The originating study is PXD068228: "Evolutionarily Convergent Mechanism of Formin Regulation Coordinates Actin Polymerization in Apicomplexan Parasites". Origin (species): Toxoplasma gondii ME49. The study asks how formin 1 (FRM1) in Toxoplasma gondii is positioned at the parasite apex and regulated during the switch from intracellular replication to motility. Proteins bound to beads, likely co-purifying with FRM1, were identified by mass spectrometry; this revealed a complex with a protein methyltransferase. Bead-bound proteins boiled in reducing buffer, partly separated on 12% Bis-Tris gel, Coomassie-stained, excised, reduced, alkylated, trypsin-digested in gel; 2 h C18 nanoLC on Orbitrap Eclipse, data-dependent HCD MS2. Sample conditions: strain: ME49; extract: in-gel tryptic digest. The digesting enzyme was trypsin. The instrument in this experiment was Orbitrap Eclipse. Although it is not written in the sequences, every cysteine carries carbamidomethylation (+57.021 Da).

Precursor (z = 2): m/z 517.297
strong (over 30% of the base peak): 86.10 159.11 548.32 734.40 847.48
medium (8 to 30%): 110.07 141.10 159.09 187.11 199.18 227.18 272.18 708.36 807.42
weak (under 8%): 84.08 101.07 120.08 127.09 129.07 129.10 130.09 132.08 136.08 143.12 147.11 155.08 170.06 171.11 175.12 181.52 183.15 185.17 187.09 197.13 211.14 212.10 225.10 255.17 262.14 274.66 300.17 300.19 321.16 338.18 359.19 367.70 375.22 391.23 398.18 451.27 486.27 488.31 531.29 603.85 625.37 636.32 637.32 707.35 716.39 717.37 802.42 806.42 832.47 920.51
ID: SVIWPLYR
Estimated confidence: very strong, 99%
Modifications: none
Molecular formula: C51H76N12O11
Cleavages seen: 6 of 7
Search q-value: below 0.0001
Taxon: Toxoplasma gondii
Marked peaks:
imm L/I	86.10
imm Y	136.08
imm W	159.09
a2	159.11
y1	175.12
int(PL-CO)	183.15
b2	187.11
int(PL)	211.14
int(IW-CO)	272.18
y4++	274.66
int(IW)	300.17
b3	300.19
y2-NH3	321.16
y2	338.18
y5-NH3++	359.19
y5++	367.70
y3	451.27
b4	486.27
y4-NH3	531.29
y4	548.32
y5-NH3	717.37
y5	734.40
y6	847.48